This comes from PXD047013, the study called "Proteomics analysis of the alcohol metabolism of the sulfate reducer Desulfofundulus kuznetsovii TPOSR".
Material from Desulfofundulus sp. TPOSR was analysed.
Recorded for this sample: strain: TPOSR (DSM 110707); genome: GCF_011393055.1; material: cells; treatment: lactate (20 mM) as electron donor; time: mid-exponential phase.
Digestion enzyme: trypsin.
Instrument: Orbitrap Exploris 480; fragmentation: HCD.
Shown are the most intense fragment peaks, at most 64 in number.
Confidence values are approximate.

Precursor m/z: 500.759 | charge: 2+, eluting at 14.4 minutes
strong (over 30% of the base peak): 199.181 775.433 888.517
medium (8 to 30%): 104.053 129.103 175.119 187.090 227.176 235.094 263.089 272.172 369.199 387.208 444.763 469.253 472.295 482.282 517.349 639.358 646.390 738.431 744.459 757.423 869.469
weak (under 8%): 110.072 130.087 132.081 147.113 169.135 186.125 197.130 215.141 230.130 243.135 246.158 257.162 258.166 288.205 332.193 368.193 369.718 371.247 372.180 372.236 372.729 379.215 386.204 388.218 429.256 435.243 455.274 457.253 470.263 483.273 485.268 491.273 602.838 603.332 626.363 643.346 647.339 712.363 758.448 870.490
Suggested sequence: MMVGLHGAGK, 99%
Molecular formula: C42H73N13O11S2 | Calculated monoisotopic mass: 999.4994 Da | Share of listed intensity explained: 24% | Order taken from the database: G4-L5, G7-G9
Assigned peaks:
y1: 147.113
y4: 332.193
y5: 469.253
y7: 639.358
y8: 738.431
y8^2: 369.718
y9: 869.469
y9^2: 435.243
b2: 263.089
y1-18: 129.103
y1-17: 130.087
y2-18: 186.125
y3-18: 257.162
a2: 235.094
immonium M: 104.053
immonium H: 110.072